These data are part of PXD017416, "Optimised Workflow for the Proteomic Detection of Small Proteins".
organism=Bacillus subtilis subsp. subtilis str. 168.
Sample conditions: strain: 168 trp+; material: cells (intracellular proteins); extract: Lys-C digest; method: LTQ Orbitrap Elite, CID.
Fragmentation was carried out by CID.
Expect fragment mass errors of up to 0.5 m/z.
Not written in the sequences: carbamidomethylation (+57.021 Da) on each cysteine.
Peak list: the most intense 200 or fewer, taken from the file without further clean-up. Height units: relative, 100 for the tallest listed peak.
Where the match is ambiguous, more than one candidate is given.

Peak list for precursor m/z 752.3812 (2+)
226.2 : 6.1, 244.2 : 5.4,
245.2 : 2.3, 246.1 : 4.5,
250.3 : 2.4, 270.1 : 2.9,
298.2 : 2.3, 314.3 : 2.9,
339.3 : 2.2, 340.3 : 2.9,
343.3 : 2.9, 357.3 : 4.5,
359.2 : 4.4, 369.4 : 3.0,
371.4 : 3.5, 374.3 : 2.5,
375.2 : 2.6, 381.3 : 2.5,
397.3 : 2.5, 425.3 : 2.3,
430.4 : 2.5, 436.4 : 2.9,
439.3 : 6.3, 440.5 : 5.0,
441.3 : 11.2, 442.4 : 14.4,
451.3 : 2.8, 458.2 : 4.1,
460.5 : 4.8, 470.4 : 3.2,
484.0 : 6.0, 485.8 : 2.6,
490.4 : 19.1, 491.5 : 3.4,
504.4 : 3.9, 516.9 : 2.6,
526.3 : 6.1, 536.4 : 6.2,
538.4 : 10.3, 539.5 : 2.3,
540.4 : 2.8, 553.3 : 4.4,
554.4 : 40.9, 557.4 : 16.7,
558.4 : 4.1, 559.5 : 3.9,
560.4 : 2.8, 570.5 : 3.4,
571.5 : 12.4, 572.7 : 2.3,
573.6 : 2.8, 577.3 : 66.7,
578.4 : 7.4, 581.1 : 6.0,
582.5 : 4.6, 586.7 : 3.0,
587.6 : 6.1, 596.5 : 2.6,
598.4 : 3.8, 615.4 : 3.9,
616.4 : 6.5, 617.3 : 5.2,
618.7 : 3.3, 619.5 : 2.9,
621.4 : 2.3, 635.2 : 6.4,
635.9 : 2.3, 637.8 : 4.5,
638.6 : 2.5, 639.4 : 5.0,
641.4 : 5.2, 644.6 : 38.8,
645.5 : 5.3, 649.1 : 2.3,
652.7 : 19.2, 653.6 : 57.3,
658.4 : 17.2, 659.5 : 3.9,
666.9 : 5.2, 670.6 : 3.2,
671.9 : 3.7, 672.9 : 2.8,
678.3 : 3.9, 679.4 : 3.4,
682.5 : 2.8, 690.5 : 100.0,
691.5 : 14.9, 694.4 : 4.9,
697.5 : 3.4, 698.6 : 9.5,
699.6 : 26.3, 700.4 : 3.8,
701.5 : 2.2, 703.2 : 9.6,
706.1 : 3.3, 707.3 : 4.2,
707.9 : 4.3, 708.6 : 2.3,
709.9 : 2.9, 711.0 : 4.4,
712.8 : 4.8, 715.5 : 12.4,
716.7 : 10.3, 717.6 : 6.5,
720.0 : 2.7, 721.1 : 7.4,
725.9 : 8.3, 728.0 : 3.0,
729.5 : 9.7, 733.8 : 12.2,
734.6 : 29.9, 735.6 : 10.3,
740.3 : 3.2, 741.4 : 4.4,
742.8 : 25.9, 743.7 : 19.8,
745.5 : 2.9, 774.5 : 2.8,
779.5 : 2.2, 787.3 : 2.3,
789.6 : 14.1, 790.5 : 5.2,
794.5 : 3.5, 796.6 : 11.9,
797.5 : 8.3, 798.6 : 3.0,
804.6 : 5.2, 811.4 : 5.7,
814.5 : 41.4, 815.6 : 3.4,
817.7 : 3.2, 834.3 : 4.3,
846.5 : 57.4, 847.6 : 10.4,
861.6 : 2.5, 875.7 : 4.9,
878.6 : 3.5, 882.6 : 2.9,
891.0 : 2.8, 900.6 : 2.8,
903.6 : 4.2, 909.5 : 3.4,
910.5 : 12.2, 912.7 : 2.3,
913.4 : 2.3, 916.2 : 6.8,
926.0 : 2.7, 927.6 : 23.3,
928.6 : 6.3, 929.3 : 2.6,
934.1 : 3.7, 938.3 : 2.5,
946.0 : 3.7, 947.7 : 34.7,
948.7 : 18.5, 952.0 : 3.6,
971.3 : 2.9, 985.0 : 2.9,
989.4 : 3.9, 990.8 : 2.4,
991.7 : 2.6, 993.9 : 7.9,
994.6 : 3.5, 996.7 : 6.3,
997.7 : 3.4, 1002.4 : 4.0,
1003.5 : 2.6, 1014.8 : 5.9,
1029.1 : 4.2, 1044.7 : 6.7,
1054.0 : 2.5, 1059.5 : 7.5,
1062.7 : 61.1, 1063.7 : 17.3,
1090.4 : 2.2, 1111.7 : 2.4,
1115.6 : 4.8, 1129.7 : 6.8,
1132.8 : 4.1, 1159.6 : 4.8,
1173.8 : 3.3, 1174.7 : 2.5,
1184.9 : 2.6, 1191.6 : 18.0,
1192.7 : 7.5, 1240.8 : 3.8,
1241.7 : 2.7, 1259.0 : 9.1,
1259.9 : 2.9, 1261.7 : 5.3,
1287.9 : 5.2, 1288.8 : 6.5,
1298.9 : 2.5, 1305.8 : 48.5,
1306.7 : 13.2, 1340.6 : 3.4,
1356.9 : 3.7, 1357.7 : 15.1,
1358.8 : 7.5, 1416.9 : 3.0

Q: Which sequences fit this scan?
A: VVNEDTGVLSDEVK (0.99)

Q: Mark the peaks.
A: 357.3 y3-H2O, 375.2 y3, 425.3 b4-NH3, 442.4 b4, 490.4 y4, 491.5 y4 isotope, 540.4 b5-NH3, 557.4 b5, 558.4 b5 isotope, 577.3 y5, 578.4 y5 isotope, 641.4 b6-NH3, 644.6 y12-H2O^2, 653.6 y12^2, 658.4 b6, 659.5 b6 isotope, 690.5 y6, 691.5 y6 isotope, 703.2 y13^2, 715.5 b7, 789.6 y7, 790.5 y7 isotope, 814.5 b8, 815.6 b8 isotope, 846.5 y8, 847.6 y8 isotope, 909.5 b9-H2O, 910.5 b9-NH3, 927.6 b9, 928.6 b9 isotope, 947.7 y9, 948.7 y9 isotope, 1062.7 y10, 1063.7 y10 isotope, 1129.7 b11, 1191.6 y11, 1192.7 y11 isotope, 1305.8 y12, 1306.7 y12 isotope, 1357.7 b13, 1358.8 b13 isotope

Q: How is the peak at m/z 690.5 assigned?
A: The peak at m/z 690.5 is the ion y6, which here means the last 6 residues (LSDEVK), charge 1+.

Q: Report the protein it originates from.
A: ESX secretion system protein YueB (yueB, O32101), residues 46 to 59.

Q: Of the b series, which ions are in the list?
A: b4, b5, b6, b7, b8, b9, b11 and b13.